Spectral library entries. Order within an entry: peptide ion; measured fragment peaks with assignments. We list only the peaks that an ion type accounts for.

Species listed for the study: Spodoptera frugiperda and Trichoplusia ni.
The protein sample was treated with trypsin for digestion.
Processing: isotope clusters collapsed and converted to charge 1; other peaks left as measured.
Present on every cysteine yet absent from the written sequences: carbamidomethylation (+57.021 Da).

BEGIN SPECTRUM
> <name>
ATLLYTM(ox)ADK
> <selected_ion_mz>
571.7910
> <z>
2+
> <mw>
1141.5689
MZ,relative abundance,annotation
129.102,56,y1-H2O
130.086,43,y1-NH3
136.075,56,immonium Y
145.097,182,a2
147.112,168,y1
155.081,83,b2-H2O
173.091,179,b2
187.144,151,internal TL-CO
199.181,287,internal LL-CO
215.140,76,internal TL
227.176,167,internal LL
268.165,562,b3-H2O
286.177,63,b3
333.179,55,y3
416.216,72,y4-CH4SO
435.156,48,internal TM(ox)AD
480.214,57,y4
517.263,182,y5-CH4SO
581.258,249,y5
680.326,484,y6-CH4SO
744.324,999,y6
793.407,345,y7-CH4SO
857.408,673,y7
970.497,316,y8
END SPECTRUM
ID confidence: near certain

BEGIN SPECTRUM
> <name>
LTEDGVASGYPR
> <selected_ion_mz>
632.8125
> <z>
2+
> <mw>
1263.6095
MZ,relative abundance,annotation
175.119,114,y1
187.144,165,a2
197.129,102,b2-H2O
215.140,123,b2
255.145,88,y2-NH3
272.175,144,y2
492.256,86,y4
579.293,325,y5
650.327,999,y6
806.412,509,y8
921.441,661,y9
1050.473,738,y10
1151.535,100,y11
END SPECTRUM
ID confidence: near certain

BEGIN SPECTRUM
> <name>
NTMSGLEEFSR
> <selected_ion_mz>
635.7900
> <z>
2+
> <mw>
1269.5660
MZ,relative abundance,annotation
120.081,25,immonium F
175.119,36,y1
188.103,147,a2
198.087,61,b2-H2O
216.099,204,b2
329.127,33,b3-H2O
409.223,42,y3
538.264,130,y4
604.276,841,b6
667.299,185,y5
780.382,57,y6
837.413,382,y7
906.424,48,y8-H2O
924.444,999,y8
1055.484,669,y9
END SPECTRUM
ID confidence: near certain

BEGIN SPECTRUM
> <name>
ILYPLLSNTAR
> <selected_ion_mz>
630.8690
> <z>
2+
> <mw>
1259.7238
MZ,relative abundance,annotation
136.076,122,immonium Y
175.119,22,y1
183.150,53,internal PL-CO
199.181,163,a2
211.144,71,internal PL
227.176,207,b2
233.128,10,internal YP-CO
261.124,19,internal YP
324.229,19,internal PLL
461.251,15,y4
548.279,132,y5
661.364,211,y6
774.447,132,y7
871.500,999,y8
1034.561,314,y9
1147.644,47,y10
END SPECTRUM
ID confidence: near certain

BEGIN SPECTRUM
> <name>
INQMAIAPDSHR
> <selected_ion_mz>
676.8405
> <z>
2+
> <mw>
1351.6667
MZ,relative abundance,annotation
175.119,51,y1
228.136,149,b2
243.109,174,internal NQ
339.169,58,b3-NH3
356.192,278,b3
374.150,40,internal NQM
399.210,224,y3
445.189,106,internal NQMA
611.289,608,y5
682.329,859,y6
795.410,729,y7
866.447,999,y8
997.491,553,y9
1107.537,145,y10-H2O
1108.509,93,y10-NH3
1125.546,87,y10
END SPECTRUM
ID confidence: near certain

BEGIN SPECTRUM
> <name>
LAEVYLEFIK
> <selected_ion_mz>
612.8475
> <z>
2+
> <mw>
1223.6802
MZ,relative abundance,annotation
120.081,66,immonium F
129.102,93,y1-H2O
136.076,265,immonium Y
147.113,191,y1
157.134,554,a2
185.128,828,b2
201.086,75,internal AE
215.140,53,internal LE-CO
243.135,66,internal LE
249.160,58,internal YL-CO
260.197,75,y2
277.154,86,internal YL
300.156,78,internal AEV
314.171,386,b3
390.203,78,internal LEF
392.183,72,internal EVY
407.268,183,y3
536.311,366,y4
649.393,319,y5
812.456,999,y6
911.527,572,y7
965.495,196,b8
1040.568,949,y8
1111.605,635,y9
END SPECTRUM
ID confidence: near certain